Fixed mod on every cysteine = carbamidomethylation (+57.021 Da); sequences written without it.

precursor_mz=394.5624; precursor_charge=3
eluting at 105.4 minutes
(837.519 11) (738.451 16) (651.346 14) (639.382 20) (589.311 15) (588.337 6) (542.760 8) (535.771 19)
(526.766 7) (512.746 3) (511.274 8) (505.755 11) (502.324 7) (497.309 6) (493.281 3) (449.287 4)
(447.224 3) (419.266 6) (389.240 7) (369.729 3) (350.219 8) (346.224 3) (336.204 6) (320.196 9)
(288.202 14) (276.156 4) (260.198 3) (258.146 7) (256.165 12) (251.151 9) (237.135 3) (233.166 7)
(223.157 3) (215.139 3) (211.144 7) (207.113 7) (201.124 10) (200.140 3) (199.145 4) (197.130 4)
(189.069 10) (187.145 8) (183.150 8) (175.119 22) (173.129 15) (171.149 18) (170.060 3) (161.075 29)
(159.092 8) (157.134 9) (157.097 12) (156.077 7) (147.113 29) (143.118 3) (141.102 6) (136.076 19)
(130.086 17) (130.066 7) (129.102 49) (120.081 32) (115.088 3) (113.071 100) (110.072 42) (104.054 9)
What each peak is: y(1) 147.113, y(2) 276.156, y(3) 389.240, y(4) 502.324, y(5) 639.382, y(5)++ 320.196, y(6) 738.451, y(6)++ 369.729, y(7) 837.519, y(7)++ 419.266, y(9)++ 497.309, b(2) 189.069, y(1)-H2O 129.102, y(1)-NH3 130.086, y(2)-H2O 258.146, y(2)-NH3++ 130.066, a(2) 161.075, internal-GVV 256.165, internal-VVH 336.204, internal-VHI 350.219, internal-VVHI 449.287, internal-HIIE 493.281, M immonium 104.054, H immonium 110.072
Candidate peptides: {"GMGVVVHIIEK": "99%"}
Elemental formula: C53H92N14O14S; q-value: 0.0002; Species: Gallus gallus; Neutral mass: 1180.665 Da; Peptide ends: one end was not made by the enzyme

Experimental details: Sample conditions: organism: Gallus gallus; fraction: high-pH fraction 7. The sample was digested using trypsin. Acquired on Q Exactive with HCD.